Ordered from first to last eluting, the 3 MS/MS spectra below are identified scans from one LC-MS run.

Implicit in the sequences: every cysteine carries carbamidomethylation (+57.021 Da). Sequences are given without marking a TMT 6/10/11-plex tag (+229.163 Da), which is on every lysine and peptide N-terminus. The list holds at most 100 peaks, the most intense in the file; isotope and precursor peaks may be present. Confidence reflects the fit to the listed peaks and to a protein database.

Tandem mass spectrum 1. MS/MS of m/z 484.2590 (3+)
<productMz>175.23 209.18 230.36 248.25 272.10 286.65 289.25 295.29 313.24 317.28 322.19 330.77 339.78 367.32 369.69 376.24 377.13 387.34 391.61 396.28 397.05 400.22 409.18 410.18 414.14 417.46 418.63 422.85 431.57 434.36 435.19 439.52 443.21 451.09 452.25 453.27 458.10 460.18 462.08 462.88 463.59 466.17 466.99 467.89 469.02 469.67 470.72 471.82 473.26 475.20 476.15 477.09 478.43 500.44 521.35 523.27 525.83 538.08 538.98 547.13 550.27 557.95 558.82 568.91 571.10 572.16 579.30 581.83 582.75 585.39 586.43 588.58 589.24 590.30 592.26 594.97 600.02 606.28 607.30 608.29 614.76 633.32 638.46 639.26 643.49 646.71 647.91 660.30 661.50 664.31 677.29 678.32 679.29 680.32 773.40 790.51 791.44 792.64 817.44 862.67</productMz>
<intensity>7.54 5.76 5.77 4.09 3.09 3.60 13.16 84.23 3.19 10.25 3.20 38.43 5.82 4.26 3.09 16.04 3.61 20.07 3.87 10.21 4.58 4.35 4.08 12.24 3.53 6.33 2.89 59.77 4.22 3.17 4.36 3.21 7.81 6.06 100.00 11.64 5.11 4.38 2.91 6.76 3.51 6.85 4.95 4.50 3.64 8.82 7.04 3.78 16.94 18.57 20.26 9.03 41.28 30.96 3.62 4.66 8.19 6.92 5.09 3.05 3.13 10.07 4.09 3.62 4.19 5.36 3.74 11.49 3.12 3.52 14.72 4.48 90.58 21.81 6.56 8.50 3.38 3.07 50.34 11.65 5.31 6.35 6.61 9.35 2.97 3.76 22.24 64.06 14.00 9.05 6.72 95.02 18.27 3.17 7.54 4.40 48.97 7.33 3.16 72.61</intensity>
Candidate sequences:
* FTEALAHYNR, 99%
Calculated monoisotopic mass: 1449.7568 Da
Precursor mass error: -1.1 ppm
Protein's organism: Paratrimastix pyriformis
Precursor neutral mass: 1449.755 Da
Identified fragments: 289.25 [y2], 295.29 [y4++], 330.77 [y5++], 387.34 [y6++ or b5-H2O++], 396.28 [b5++], 422.85 [y7++], 452.25 [y3], 453.27 [y3 M+1], 500.44 [b7++], 579.30 [a3], 581.83 [b8++], 589.24 [y4], 590.30 [y4 M+1], 607.30 [b3], 608.29 [b3 M+1], 639.26 [b9++], 660.30 [y5], 678.32 [b4], 679.29 [b4 M+1], 791.44 [b5]

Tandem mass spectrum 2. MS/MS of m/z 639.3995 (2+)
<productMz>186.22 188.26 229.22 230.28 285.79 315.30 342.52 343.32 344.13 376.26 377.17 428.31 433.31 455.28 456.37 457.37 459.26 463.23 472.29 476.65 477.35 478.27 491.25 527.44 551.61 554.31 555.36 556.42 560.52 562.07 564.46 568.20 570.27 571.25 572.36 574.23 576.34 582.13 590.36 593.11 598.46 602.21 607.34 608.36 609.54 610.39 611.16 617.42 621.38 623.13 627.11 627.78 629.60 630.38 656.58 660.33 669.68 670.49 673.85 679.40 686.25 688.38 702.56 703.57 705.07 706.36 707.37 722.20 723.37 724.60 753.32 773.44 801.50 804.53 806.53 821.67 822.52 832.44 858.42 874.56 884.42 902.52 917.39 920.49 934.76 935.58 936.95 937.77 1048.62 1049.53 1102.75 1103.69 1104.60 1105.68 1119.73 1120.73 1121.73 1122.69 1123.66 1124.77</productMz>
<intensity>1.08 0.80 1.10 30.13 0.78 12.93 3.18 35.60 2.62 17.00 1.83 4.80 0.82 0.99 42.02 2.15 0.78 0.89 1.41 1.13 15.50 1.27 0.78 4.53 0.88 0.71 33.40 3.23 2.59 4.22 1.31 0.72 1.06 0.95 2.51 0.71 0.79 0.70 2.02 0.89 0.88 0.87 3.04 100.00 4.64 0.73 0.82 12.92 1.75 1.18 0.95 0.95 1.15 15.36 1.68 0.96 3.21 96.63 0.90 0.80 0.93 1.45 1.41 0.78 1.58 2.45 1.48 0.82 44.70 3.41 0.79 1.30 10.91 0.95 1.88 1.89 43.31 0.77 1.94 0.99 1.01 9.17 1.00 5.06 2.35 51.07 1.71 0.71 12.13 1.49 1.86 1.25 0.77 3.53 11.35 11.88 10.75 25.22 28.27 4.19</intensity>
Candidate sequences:
* IEVMLSK, 90%
Calculated monoisotopic mass: 1276.7830 Da
Precursor mass error: +1.1 ppm
Protein's organism: Paratrimastix pyriformis
Precursor neutral mass: 1276.784 Da
Identified fragments: 315.30 [a1], 343.32 [b1], 376.26 [y1], 377.17 [y1 M+1], 630.38 [precursor-H2O++], 902.52 [b6], 935.58 [y6]

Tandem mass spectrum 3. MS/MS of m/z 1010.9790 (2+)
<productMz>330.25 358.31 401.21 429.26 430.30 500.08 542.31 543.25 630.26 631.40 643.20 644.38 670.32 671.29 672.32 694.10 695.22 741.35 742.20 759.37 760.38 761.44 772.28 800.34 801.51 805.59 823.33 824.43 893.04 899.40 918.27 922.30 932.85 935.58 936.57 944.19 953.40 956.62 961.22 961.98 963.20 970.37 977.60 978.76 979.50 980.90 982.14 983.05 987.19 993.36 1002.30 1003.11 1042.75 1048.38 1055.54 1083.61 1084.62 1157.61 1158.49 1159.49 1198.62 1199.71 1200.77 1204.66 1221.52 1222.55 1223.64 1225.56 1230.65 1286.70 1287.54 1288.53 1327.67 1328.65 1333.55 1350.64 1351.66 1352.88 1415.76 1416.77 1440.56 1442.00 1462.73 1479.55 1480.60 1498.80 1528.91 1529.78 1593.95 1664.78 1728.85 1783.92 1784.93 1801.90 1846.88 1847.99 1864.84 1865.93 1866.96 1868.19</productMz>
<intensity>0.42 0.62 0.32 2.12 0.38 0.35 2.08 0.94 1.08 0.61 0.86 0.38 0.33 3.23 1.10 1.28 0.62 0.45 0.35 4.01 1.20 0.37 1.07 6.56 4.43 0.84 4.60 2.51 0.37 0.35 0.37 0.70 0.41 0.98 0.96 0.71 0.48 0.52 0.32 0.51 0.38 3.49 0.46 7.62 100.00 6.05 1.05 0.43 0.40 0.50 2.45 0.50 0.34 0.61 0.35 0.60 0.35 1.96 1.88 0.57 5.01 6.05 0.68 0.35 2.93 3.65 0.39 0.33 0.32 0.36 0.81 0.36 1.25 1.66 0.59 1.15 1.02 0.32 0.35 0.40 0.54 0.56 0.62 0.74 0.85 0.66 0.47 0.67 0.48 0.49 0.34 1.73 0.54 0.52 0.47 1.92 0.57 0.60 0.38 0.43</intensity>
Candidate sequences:
* GAALEEPWDELGSM(+15.99)DR, 90%
Calculated monoisotopic mass: 2019.9411 Da
Precursor mass error: +1.2 ppm
Protein's organism: Paratrimastix pyriformis
Precursor neutral mass: 2019.943 Da
Identified fragments: 429.26 [b3], 430.30 [b3 M+1], 542.31 [b4], 543.25 [b4 M+1], 671.29 [b5], 672.32 [b5 M+1], 800.34 [b6], 823.33 [y7], 824.43 [y7 M+1], 1198.62 [b9], 1221.52 [y10]

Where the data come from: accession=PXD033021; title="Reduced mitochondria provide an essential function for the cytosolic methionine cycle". Biological source: Paratrimastix pyriformis. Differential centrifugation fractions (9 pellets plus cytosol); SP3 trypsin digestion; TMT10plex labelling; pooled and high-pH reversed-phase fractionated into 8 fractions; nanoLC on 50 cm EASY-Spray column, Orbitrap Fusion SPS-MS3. Sample conditions: material: cells; tmt channels: differential centrifugation subcellular fractions (LOPIT). The protein sample was treated with trypsin for digestion. Spectra from Orbitrap Fusion, fragmentation method CID. Fragment m/z values are accurate only to about 0.5.